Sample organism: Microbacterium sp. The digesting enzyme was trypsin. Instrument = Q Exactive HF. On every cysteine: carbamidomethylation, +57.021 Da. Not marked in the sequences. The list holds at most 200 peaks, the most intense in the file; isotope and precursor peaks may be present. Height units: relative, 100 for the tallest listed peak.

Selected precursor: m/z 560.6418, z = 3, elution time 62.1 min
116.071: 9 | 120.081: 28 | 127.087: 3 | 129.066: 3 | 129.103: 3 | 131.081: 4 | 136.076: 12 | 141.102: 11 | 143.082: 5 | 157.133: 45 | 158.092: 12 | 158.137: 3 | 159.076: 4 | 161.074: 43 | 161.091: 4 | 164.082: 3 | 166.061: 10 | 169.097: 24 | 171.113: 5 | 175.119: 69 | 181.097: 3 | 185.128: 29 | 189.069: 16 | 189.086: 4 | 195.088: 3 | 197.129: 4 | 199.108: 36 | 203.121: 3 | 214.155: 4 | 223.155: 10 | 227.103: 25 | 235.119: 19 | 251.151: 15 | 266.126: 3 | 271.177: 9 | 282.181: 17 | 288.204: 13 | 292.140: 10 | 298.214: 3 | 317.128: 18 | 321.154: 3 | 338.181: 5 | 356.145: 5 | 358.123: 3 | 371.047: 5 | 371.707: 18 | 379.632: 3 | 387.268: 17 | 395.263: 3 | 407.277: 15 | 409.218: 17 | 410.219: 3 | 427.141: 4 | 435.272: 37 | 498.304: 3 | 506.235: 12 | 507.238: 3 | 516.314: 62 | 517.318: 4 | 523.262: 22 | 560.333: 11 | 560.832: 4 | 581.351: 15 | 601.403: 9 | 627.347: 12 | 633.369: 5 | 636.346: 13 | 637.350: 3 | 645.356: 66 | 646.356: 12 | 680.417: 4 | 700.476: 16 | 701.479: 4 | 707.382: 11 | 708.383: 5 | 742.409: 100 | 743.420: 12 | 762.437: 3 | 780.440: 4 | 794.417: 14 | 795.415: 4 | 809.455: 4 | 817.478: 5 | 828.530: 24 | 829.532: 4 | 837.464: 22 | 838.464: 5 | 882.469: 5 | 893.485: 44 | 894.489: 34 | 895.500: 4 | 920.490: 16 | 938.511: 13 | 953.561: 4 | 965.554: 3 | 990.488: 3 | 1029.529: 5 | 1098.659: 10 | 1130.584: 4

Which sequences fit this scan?
ALIHPTFGTPEEVLR (0.99)

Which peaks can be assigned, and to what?
imm. F at 120.081, int(GT-CO) at 131.081, a2 at 157.133, y1-NH3 at 158.092, a2 M+1 at 158.137, int(GT) at 159.076, int(PT-CO) at 171.113, y1 at 175.119, int(PT-H2O) at 181.097, b2 at 185.128, int(PT) at 199.108, int(IH-CO) at 223.155, int(PE) at 227.103, int(HP) at 235.119, int(IH) at 251.151, y2-NH3 at 271.177, y2 at 288.204, b3 at 298.214, int(PEE) at 356.145, y6 2+ at 371.707, y3 at 387.268, a4 at 407.277, b4 at 435.272, y4-H2O at 498.304, y4 at 516.314, y4 M+1 at 517.318, y5-H2O at 627.347, b6 at 633.369, y5 at 645.356, y5 M+1 at 646.356, y6 at 742.409, b7-H2O at 762.437, b7 at 780.440, b8 at 837.464, b8 M+1 at 838.464, y8-H2O at 882.469, b9-H2O at 920.490, b9 at 938.511, y9-H2O at 1029.529, y10-H2O at 1130.584
Apparently also in the isolation window: STPALLPLAHVIGVHR (3+), giving b2 at 189.086, y5 at 581.351, y6 at 680.417, y7 at 817.478, y10 at 1098.659